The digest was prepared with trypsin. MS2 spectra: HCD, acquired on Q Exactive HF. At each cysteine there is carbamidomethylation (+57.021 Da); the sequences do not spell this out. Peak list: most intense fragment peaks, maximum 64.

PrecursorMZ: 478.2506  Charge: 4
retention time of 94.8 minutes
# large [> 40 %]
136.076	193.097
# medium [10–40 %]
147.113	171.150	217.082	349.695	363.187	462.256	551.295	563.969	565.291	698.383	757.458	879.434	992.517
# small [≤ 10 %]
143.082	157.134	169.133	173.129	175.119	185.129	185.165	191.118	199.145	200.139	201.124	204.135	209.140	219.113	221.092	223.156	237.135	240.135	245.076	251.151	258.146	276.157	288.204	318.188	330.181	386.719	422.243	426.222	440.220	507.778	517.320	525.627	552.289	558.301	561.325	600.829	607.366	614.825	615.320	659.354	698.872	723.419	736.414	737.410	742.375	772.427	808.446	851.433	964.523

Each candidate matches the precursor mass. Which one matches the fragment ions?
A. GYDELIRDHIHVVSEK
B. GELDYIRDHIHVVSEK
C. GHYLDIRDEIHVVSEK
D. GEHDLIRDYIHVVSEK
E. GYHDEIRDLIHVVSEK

Choose A, GYDELIRDHIHVVSEK.

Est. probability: 99%
Peak labels: 136.076 = imm Y, 147.113 = y_1, 171.150 = VV-CO internal, 193.097 = a_2, 199.145 = VV internal, 209.140 = HV-CO internal, 217.082 = SE internal, 221.092 = b_2, 223.156 = HI-CO internal, 237.135 = HV internal, 245.076 = DE internal, 251.151 = HI internal, 258.146 = y_2-H2O, 276.157 = y_2, 349.695 = y_6²⁺, 363.187 = y_3, 462.256 = y_4, 525.627 = y_13³⁺, 561.325 = y_5, 563.969 = y_14³⁺, 698.383 = y_6, 723.419 = y_12²⁺